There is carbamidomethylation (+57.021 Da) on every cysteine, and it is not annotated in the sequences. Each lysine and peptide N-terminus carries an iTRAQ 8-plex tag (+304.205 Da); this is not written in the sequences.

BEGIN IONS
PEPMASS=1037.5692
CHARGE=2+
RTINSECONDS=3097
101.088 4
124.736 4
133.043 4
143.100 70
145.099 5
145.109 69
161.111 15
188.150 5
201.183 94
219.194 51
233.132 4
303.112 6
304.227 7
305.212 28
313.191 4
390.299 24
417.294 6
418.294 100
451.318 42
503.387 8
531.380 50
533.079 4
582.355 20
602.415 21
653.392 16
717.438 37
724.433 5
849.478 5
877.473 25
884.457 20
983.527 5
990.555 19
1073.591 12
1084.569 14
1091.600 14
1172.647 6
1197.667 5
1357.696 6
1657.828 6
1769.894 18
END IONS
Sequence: LLADCITVCAAMK
Confidence: 0.99
Modifications: only the fixed ones
Molecular formula: C75[13C]14H156N22[15N]2O25S3
Monoisotopic mass: 2073.1246 Da
Mass error: -0.4 ppm
Share of listed intensity explained: 57%
Bonds covered: 12 of 12
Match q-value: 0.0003
Species: Ctenopharyngodon idella
Interpreted peaks: 451.318 -> y1, 582.355 -> y2, 653.392 -> y3, 724.433 -> y4, 884.457 -> y5, 983.527 -> y6, 1084.569 -> y7, 1197.667 -> y8, 1357.696 -> y9, 418.294 -> b1, 531.380 -> b2, 602.415 -> b3, 717.438 -> b4, 877.473 -> b5, 990.555 -> b6, 1091.600 -> b7, 1073.591 -> b7-H2O, 1172.647 -> b8-H2O, 390.299 -> a1, 503.387 -> a2, 849.478 -> a5, 303.112 -> int CAA, 133.043 -> imm. C(cam), 305.212 -> cleaved tag

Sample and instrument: Proteolysis was carried out with trypsin. Run on Q Exactive.